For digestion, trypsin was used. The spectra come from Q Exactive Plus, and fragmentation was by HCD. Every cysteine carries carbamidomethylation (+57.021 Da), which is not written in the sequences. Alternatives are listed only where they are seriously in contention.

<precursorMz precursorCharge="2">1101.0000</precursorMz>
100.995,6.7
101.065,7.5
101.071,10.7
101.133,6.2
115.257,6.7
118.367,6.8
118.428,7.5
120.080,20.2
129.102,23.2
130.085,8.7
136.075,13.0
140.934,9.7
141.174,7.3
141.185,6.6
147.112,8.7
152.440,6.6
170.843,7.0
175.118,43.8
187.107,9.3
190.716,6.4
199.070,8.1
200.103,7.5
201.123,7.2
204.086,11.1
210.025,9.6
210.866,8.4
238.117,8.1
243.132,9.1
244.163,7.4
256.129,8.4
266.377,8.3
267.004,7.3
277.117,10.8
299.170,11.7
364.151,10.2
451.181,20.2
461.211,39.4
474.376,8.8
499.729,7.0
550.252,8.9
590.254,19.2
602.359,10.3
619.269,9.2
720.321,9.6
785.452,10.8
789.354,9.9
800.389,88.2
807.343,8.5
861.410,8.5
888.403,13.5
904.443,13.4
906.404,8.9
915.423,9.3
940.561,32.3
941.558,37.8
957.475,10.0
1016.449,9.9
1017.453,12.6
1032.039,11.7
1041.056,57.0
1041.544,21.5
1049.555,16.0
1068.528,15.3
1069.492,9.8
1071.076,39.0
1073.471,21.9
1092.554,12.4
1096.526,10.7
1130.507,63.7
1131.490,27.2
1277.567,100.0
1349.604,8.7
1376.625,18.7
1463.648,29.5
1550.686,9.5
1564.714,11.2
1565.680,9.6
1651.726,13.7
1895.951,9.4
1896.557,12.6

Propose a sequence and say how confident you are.
1. VSSFESTSVFGGTDPIEGNDR (very high)

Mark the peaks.
imm(F) 120.080, y1 175.118, b2 187.107, int. IE 243.132, b3-H2O 256.129, int. FE 277.117, int. SSFE 451.181, y4 461.211, b5 550.252, y5 590.254, b6-H2O 619.269, b7-H2O 720.321, y7 800.389, b8-H2O 807.343, b9-H2O 906.404, y8 915.423, y9 1016.449, y9 iso1 1017.453, y10 1073.471, y11 1130.507, y12 1277.567, y13 1376.625, y14 1463.648, y15 1564.714, y16 1651.726

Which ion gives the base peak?
m/z 1277.567 is y12: the last 12 residues (FGGTDPIEGNDR), charge 1+.